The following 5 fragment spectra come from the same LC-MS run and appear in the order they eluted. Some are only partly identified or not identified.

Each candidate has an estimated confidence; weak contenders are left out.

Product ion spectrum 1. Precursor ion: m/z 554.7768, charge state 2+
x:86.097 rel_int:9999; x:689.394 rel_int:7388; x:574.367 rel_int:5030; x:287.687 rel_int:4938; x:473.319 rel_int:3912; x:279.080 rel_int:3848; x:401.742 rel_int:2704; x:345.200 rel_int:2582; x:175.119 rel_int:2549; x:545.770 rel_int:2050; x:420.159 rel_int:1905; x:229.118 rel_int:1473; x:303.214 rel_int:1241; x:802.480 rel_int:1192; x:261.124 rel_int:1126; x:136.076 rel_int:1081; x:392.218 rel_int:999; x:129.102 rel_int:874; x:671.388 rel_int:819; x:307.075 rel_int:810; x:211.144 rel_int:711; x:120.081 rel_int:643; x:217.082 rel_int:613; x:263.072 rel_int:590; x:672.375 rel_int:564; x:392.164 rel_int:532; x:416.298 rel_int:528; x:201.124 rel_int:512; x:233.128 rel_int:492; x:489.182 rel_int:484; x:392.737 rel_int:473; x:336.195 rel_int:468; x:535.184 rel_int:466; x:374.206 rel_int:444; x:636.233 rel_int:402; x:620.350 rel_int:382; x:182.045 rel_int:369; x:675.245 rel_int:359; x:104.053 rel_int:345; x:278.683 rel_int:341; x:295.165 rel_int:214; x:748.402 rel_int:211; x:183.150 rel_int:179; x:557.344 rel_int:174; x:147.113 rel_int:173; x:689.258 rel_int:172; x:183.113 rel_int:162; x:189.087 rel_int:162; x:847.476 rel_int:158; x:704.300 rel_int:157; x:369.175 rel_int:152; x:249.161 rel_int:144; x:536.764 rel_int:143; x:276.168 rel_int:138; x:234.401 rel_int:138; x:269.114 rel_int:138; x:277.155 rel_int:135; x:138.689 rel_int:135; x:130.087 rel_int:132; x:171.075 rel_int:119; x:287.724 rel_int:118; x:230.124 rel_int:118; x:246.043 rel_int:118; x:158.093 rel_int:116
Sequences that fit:
- C(+39.99)YLDTGLKR (0.75)
Peak identities:
x:86.097 rel_int:9999 label:Imm-L/I; x:689.394 rel_int:7388 label:y6; x:574.367 rel_int:5030 label:y5; x:287.687 rel_int:4938 label:y5^2; x:473.319 rel_int:3912 label:y4; x:279.080 rel_int:3848 label:a2; x:401.742 rel_int:2704 label:y7^2; x:345.200 rel_int:2582 label:y6^2; x:175.119 rel_int:2549 label:y1; x:545.770 rel_int:2050 label:p-H2O^2; x:420.159 rel_int:1905 label:b3; x:229.118 rel_int:1473 label:internal LD; x:303.214 rel_int:1241 label:y2; x:802.480 rel_int:1192 label:y7; x:261.124 rel_int:1126 label:?; x:136.076 rel_int:1081 label:Imm-Y; x:392.218 rel_int:999 label:?; x:129.102 rel_int:874 label:?; x:671.388 rel_int:819 label:y6-H2O; x:307.075 rel_int:810 label:b2; x:211.144 rel_int:711 label:?; x:120.081 rel_int:643 label:?; x:217.082 rel_int:613 label:internal DT; x:263.072 rel_int:590 label:?; x:672.375 rel_int:564 label:?; x:392.164 rel_int:532 label:a3; x:416.298 rel_int:528 label:y3; x:201.124 rel_int:512 label:internal LD-CO; x:233.128 rel_int:492 label:?; x:489.182 rel_int:484 label:?; x:392.737 rel_int:473 label:y7-H2O^2; x:336.195 rel_int:468 label:y6-H2O^2; x:535.184 rel_int:466 label:b4; x:374.206 rel_int:444 label:?; x:636.233 rel_int:402 label:b5; x:620.350 rel_int:382 label:?; x:182.045 rel_int:369 label:?; x:675.245 rel_int:359 label:b6-H2O; x:104.053 rel_int:345 label:?; x:278.683 rel_int:341 label:y5-H2O^2; x:295.165 rel_int:214 label:?; x:748.402 rel_int:211 label:?; x:183.150 rel_int:179 label:?; x:557.344 rel_int:174 label:y5-NH3; x:147.113 rel_int:173 label:?; x:689.258 rel_int:172 label:?; x:183.113 rel_int:162 label:?; x:189.087 rel_int:162 label:internal DT-CO; x:847.476 rel_int:158 label:?; x:704.300 rel_int:157 label:?; x:369.175 rel_int:152 label:?; x:249.161 rel_int:144 label:internal YL-CO; x:536.764 rel_int:143 label:?; x:276.168 rel_int:138 label:?; x:234.401 rel_int:138 label:?; x:269.114 rel_int:138 label:?; x:277.155 rel_int:135 label:internal YL; x:138.689 rel_int:135 label:?; x:130.087 rel_int:132 label:?; x:171.075 rel_int:119 label:?; x:287.724 rel_int:118 label:?; x:230.124 rel_int:118 label:?; x:246.043 rel_int:118 label:?; x:158.093 rel_int:116 label:y1-NH3

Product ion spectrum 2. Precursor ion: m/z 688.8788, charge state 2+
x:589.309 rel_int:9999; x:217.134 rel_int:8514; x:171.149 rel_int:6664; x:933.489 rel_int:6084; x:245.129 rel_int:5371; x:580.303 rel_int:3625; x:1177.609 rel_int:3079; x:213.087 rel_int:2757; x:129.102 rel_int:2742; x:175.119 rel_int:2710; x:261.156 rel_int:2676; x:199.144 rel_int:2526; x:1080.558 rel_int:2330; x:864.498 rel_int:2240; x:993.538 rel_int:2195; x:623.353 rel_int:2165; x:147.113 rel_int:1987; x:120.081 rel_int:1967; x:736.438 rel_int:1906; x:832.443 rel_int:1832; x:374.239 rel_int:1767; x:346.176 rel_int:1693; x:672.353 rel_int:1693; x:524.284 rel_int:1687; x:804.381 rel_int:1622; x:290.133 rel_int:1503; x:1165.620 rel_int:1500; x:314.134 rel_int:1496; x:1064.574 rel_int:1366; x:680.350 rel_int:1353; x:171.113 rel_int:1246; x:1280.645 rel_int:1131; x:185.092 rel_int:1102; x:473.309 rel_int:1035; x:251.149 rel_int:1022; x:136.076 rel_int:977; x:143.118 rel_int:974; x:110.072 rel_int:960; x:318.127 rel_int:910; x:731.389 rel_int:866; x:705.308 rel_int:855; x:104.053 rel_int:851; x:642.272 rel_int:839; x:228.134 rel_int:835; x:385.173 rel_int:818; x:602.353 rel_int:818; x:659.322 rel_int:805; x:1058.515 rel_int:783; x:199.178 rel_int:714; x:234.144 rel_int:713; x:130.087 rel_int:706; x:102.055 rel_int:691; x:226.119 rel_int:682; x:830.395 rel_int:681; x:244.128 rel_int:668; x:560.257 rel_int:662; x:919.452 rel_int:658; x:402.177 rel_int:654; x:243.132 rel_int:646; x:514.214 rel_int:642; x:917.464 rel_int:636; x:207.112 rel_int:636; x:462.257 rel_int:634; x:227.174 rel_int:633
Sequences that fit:
- VVPFTTEEVLNK selected as M+1 (0.99)
Elemental formula: C63H102N14O20; From protein: Digestive cysteine proteinase 1 (PSYICH_LOCUS10579, A0A9P0D2I4); Residues: 85-96
Peak identities:
x:589.309 rel_int:9999 label:y10^2; x:217.134 rel_int:8514 label:internal PF-CO; x:171.149 rel_int:6664 label:a2; x:933.489 rel_int:6084 label:y8; x:245.129 rel_int:5371 label:internal PF; x:580.303 rel_int:3625 label:y10-H2O^2; x:1177.609 rel_int:3079 label:y10; x:213.087 rel_int:2757 label:?; x:129.102 rel_int:2742 label:y1-H2O; x:175.119 rel_int:2710 label:?; x:261.156 rel_int:2676 label:y2; x:199.144 rel_int:2526 label:b2; x:1080.558 rel_int:2330 label:y9; x:864.498 rel_int:2240 label:?; x:993.538 rel_int:2195 label:?; x:623.353 rel_int:2165 label:?; x:147.113 rel_int:1987 label:y1; x:120.081 rel_int:1967 label:Imm-F; x:736.438 rel_int:1906 label:?; x:832.443 rel_int:1832 label:y7; x:374.239 rel_int:1767 label:y3; x:346.176 rel_int:1693 label:internal PFT; x:672.353 rel_int:1693 label:?; x:524.284 rel_int:1687 label:?; x:804.381 rel_int:1622 label:?; x:290.133 rel_int:1503 label:?; x:1165.620 rel_int:1500 label:?; x:314.134 rel_int:1496 label:?; x:1064.574 rel_int:1366 label:?; x:680.350 rel_int:1353 label:?; x:171.113 rel_int:1246 label:?; x:1280.645 rel_int:1131 label:?; x:185.092 rel_int:1102 label:?; x:473.309 rel_int:1035 label:y4; x:251.149 rel_int:1022 label:?; x:136.076 rel_int:977 label:?; x:143.118 rel_int:974 label:?; x:110.072 rel_int:960 label:?; x:318.127 rel_int:910 label:?; x:731.389 rel_int:866 label:y6; x:705.308 rel_int:855 label:internal PFTTEE; x:104.053 rel_int:851 label:?; x:642.272 rel_int:839 label:?; x:228.134 rel_int:835 label:internal LN; x:385.173 rel_int:818 label:?; x:602.353 rel_int:818 label:y5; x:659.322 rel_int:805 label:?; x:1058.515 rel_int:783 label:?; x:199.178 rel_int:714 label:?; x:234.144 rel_int:713 label:?; x:130.087 rel_int:706 label:y1-NH3; x:102.055 rel_int:691 label:Imm-E; x:226.119 rel_int:682 label:?; x:830.395 rel_int:681 label:?; x:244.128 rel_int:668 label:y2-NH3; x:560.257 rel_int:662 label:?; x:919.452 rel_int:658 label:?; x:402.177 rel_int:654 label:?; x:243.132 rel_int:646 label:?; x:514.214 rel_int:642 label:?; x:917.464 rel_int:636 label:?; x:207.112 rel_int:636 label:?; x:462.257 rel_int:634 label:?; x:227.174 rel_int:633 label:?

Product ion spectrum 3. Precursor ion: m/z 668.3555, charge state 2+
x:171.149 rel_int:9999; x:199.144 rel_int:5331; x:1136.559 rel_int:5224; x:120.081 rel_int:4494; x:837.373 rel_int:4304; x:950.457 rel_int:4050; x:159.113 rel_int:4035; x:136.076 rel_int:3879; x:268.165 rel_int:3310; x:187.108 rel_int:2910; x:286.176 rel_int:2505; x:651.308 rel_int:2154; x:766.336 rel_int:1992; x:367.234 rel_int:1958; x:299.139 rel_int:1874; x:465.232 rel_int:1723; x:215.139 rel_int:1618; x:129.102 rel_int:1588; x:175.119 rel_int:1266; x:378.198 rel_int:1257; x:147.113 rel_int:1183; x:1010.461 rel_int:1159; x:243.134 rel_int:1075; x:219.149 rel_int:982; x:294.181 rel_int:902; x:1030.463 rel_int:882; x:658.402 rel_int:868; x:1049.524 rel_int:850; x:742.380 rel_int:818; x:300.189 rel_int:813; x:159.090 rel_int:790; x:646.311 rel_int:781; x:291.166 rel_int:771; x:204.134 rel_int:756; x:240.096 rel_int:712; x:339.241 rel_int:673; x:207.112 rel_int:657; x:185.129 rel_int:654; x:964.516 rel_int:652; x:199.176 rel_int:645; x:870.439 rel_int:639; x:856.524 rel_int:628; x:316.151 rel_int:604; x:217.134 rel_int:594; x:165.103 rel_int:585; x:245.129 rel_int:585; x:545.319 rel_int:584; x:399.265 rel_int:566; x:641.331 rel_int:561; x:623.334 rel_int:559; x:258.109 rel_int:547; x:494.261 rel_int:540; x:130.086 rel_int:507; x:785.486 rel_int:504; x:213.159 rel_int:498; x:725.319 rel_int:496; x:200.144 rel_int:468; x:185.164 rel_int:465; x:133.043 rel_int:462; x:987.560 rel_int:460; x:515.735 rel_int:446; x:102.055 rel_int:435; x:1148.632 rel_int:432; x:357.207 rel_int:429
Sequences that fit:
- VVSVLADWSSSGK selected as M+1 (0.99)
Elemental formula: C59H95N15O20; From protein: RAP domain-containing protein (PSYICH_LOCUS3204, A0A9P0G4P3); Residues: 118-130
Peak identities:
x:171.149 rel_int:9999 label:a2; x:199.144 rel_int:5331 label:b2; x:1136.559 rel_int:5224 label:y11; x:120.081 rel_int:4494 label:?; x:837.373 rel_int:4304 label:y8; x:950.457 rel_int:4050 label:y9; x:159.113 rel_int:4035 label:?; x:136.076 rel_int:3879 label:?; x:268.165 rel_int:3310 label:b3-H2O; x:187.108 rel_int:2910 label:y2-NH3; x:286.176 rel_int:2505 label:b3; x:651.308 rel_int:2154 label:y6; x:766.336 rel_int:1992 label:y7; x:367.234 rel_int:1958 label:b4-H2O; x:299.139 rel_int:1874 label:?; x:465.232 rel_int:1723 label:y5; x:215.139 rel_int:1618 label:?; x:129.102 rel_int:1588 label:y1-H2O; x:175.119 rel_int:1266 label:?; x:378.198 rel_int:1257 label:y4; x:147.113 rel_int:1183 label:y1; x:1010.461 rel_int:1159 label:?; x:243.134 rel_int:1075 label:?; x:219.149 rel_int:982 label:?; x:294.181 rel_int:902 label:?; x:1030.463 rel_int:882 label:?; x:658.402 rel_int:868 label:?; x:1049.524 rel_int:850 label:y10; x:742.380 rel_int:818 label:?; x:300.189 rel_int:813 label:internal SVL; x:159.090 rel_int:790 label:Imm-W; x:646.311 rel_int:781 label:?; x:291.166 rel_int:771 label:y3; x:204.134 rel_int:756 label:y2; x:240.096 rel_int:712 label:?; x:339.241 rel_int:673 label:?; x:207.112 rel_int:657 label:?; x:185.129 rel_int:654 label:internal LA; x:964.516 rel_int:652 label:?; x:199.176 rel_int:645 label:?; x:870.439 rel_int:639 label:?; x:856.524 rel_int:628 label:?; x:316.151 rel_int:604 label:?; x:217.134 rel_int:594 label:?; x:165.103 rel_int:585 label:?; x:245.129 rel_int:585 label:?; x:545.319 rel_int:584 label:?; x:399.265 rel_int:566 label:?; x:641.331 rel_int:561 label:?; x:623.334 rel_int:559 label:?; x:258.109 rel_int:547 label:?; x:494.261 rel_int:540 label:?; x:130.086 rel_int:507 label:y1-NH3; x:785.486 rel_int:504 label:?; x:213.159 rel_int:498 label:internal VL; x:725.319 rel_int:496 label:?; x:200.144 rel_int:468 label:?; x:185.164 rel_int:465 label:internal VL-CO; x:133.043 rel_int:462 label:?; x:987.560 rel_int:460 label:?; x:515.735 rel_int:446 label:?; x:102.055 rel_int:435 label:?; x:1148.632 rel_int:432 label:?; x:357.207 rel_int:429 label:?

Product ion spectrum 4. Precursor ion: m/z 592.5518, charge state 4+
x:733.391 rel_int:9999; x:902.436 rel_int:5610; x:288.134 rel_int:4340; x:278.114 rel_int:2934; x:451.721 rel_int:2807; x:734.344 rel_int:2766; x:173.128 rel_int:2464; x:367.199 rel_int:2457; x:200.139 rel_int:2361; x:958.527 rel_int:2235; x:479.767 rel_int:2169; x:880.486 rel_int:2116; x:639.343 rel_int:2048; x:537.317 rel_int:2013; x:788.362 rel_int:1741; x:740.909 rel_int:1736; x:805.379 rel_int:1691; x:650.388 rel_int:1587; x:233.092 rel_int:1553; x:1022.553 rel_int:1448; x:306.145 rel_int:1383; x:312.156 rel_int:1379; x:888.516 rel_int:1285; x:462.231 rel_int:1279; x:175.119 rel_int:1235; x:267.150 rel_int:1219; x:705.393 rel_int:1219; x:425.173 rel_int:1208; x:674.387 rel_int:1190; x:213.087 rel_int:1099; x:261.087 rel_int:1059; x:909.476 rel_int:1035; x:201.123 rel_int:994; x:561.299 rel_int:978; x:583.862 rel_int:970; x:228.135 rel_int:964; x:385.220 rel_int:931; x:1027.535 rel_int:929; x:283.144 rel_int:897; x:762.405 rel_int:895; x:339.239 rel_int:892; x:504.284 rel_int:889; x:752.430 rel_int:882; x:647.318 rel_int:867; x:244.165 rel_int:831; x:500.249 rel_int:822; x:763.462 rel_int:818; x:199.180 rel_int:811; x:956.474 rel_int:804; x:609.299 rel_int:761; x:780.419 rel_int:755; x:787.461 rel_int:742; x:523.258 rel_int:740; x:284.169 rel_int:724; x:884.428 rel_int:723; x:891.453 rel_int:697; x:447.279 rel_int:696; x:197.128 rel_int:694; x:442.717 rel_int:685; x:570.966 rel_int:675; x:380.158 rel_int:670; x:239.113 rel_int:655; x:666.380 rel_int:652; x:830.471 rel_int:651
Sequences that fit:
- YNFYNPLKPDVLPASFDTHK selected as M+1 (0.90)
Elemental formula: C112H160N26O31; From protein: PDZ and LIM domain protein Zasp (PSYICH_LOCUS8488, A0A9P0CZ39); Residues: 711-730
Peak identities:
x:733.391 rel_int:9999 label:?; x:902.436 rel_int:5610 label:y8; x:288.134 rel_int:4340 label:internal ASF-H2O; x:278.114 rel_int:2934 label:b2; x:451.721 rel_int:2807 label:y8^2; x:734.344 rel_int:2766 label:y6; x:173.128 rel_int:2464 label:?; x:367.199 rel_int:2457 label:?; x:200.139 rel_int:2361 label:?; x:958.527 rel_int:2235 label:?; x:479.767 rel_int:2169 label:?; x:880.486 rel_int:2116 label:?; x:639.343 rel_int:2048 label:?; x:537.317 rel_int:2013 label:?; x:788.362 rel_int:1741 label:y7-NH3; x:740.909 rel_int:1736 label:?; x:805.379 rel_int:1691 label:y7; x:650.388 rel_int:1587 label:internal PLKPDV; x:233.092 rel_int:1553 label:?; x:1022.553 rel_int:1448 label:?; x:306.145 rel_int:1383 label:internal ASF; x:312.156 rel_int:1379 label:internal PDV; x:888.516 rel_int:1285 label:?; x:462.231 rel_int:1279 label:?; x:175.119 rel_int:1235 label:?; x:267.150 rel_int:1219 label:y2-NH3; x:705.393 rel_int:1219 label:?; x:425.173 rel_int:1208 label:?; x:674.387 rel_int:1190 label:?; x:213.087 rel_int:1099 label:?; x:261.087 rel_int:1059 label:b2-NH3; x:909.476 rel_int:1035 label:?; x:201.123 rel_int:994 label:?; x:561.299 rel_int:978 label:?; x:583.862 rel_int:970 label:?; x:228.135 rel_int:964 label:?; x:385.220 rel_int:931 label:y3; x:1027.535 rel_int:929 label:?; x:283.144 rel_int:897 label:?; x:762.405 rel_int:895 label:?; x:339.239 rel_int:892 label:internal PLK; x:504.284 rel_int:889 label:?; x:752.430 rel_int:882 label:?; x:647.318 rel_int:867 label:y5; x:244.165 rel_int:831 label:?; x:500.249 rel_int:822 label:y4; x:763.462 rel_int:818 label:?; x:199.180 rel_int:811 label:?; x:956.474 rel_int:804 label:?; x:609.299 rel_int:761 label:?; x:780.419 rel_int:755 label:?; x:787.461 rel_int:742 label:?; x:523.258 rel_int:740 label:?; x:284.169 rel_int:724 label:y2; x:884.428 rel_int:723 label:y8-H2O; x:891.453 rel_int:697 label:?; x:447.279 rel_int:696 label:?; x:197.128 rel_int:694 label:?; x:442.717 rel_int:685 label:y8-H2O^2; x:570.966 rel_int:675 label:?; x:380.158 rel_int:670 label:?; x:239.113 rel_int:655 label:?; x:666.380 rel_int:652 label:?; x:830.471 rel_int:651 label:?

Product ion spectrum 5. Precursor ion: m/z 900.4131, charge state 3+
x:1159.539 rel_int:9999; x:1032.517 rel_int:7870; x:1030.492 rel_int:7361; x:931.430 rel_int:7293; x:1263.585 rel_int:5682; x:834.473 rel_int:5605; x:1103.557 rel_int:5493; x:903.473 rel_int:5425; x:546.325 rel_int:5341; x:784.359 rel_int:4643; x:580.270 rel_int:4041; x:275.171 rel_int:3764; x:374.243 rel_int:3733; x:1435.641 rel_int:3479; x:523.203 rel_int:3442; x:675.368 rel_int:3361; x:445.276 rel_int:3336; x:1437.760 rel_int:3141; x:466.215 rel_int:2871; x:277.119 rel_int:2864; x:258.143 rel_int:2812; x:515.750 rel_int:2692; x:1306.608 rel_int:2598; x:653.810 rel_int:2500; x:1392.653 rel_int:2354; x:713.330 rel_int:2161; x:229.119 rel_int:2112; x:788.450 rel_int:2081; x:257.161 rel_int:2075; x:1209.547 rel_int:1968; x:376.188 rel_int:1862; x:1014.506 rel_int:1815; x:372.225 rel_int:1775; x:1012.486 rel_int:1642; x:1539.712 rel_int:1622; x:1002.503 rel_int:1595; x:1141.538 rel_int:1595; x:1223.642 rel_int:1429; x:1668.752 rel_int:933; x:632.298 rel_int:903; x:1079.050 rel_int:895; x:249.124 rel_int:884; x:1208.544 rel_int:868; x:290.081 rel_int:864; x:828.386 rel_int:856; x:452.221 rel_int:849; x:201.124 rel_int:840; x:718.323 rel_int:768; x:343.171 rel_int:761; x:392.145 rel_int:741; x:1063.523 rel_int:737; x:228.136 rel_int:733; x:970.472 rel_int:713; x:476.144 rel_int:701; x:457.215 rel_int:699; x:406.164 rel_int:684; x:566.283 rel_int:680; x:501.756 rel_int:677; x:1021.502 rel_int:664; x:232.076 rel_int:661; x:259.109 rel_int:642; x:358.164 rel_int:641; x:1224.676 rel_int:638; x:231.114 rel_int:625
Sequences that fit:
- EGRPSGEAFVEFEC(+57.02)AEDLETAVQK selected as M+1 (0.99)
Elemental formula: C115H176N30O43S; From protein: RRM domain-containing protein (PSYICH_LOCUS14638, A0A9P0D8Q2); Residues: 51-74
Peak identities:
x:1159.539 rel_int:9999 label:b11; x:1032.517 rel_int:7870 label:y9; x:1030.492 rel_int:7361 label:b10; x:931.430 rel_int:7293 label:b9; x:1263.585 rel_int:5682 label:y11; x:834.473 rel_int:5605 label:?; x:1103.557 rel_int:5493 label:y10; x:903.473 rel_int:5425 label:y8; x:546.325 rel_int:5341 label:y5; x:784.359 rel_int:4643 label:b8; x:580.270 rel_int:4041 label:b11^2; x:275.171 rel_int:3764 label:y2; x:374.243 rel_int:3733 label:y3; x:1435.641 rel_int:3479 label:b13; x:523.203 rel_int:3442 label:?; x:675.368 rel_int:3361 label:y6; x:445.276 rel_int:3336 label:y4; x:1437.760 rel_int:3141 label:?; x:466.215 rel_int:2871 label:b9^2; x:277.119 rel_int:2864 label:internal EF; x:258.143 rel_int:2812 label:y2-NH3; x:515.750 rel_int:2692 label:b10^2; x:1306.608 rel_int:2598 label:b12; x:653.810 rel_int:2500 label:b12^2; x:1392.653 rel_int:2354 label:y12; x:713.330 rel_int:2161 label:b7; x:229.119 rel_int:2112 label:internal VE; x:788.450 rel_int:2081 label:y7; x:257.161 rel_int:2075 label:y2-H2O; x:1209.547 rel_int:1968 label:?; x:376.188 rel_int:1862 label:internal FVE; x:1014.506 rel_int:1815 label:y9-H2O; x:372.225 rel_int:1775 label:?; x:1012.486 rel_int:1642 label:b10-H2O; x:1539.712 rel_int:1622 label:y13; x:1002.503 rel_int:1595 label:a10; x:1141.538 rel_int:1595 label:b11-H2O; x:1223.642 rel_int:1429 label:?; x:1668.752 rel_int:933 label:y14; x:632.298 rel_int:903 label:y11^2; x:1079.050 rel_int:895 label:?; x:249.124 rel_int:884 label:internal EF-CO; x:1208.544 rel_int:868 label:?; x:290.081 rel_int:864 label:internal EC(+57.02); x:828.386 rel_int:856 label:?; x:452.221 rel_int:849 label:?; x:201.124 rel_int:840 label:internal VE-CO; x:718.323 rel_int:768 label:b13^2; x:343.171 rel_int:761 label:b3; x:392.145 rel_int:741 label:?; x:1063.523 rel_int:737 label:?; x:228.136 rel_int:733 label:?; x:970.472 rel_int:713 label:?; x:476.144 rel_int:701 label:internal C(+57.02)AED; x:457.215 rel_int:699 label:b9-H2O^2; x:406.164 rel_int:684 label:?; x:566.283 rel_int:680 label:?; x:501.756 rel_int:677 label:?; x:1021.502 rel_int:664 label:?; x:232.076 rel_int:661 label:internal C(+57.02)A; x:259.109 rel_int:642 label:internal EF-H2O; x:358.164 rel_int:641 label:?; x:1224.676 rel_int:638 label:?; x:231.114 rel_int:625 label:?

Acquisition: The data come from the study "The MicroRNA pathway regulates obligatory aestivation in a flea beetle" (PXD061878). Material from Psylliodes chrysocephalus was analysed. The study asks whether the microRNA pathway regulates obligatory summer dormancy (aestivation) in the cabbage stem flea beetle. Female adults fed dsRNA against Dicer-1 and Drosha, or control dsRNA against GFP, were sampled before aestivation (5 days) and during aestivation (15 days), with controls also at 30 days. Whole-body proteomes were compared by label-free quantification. The sample: material: whole body, adult females (pool of 4). The peptides result from digestion with trypsin. Fragmentation: HCD; instrument: Q Exactive.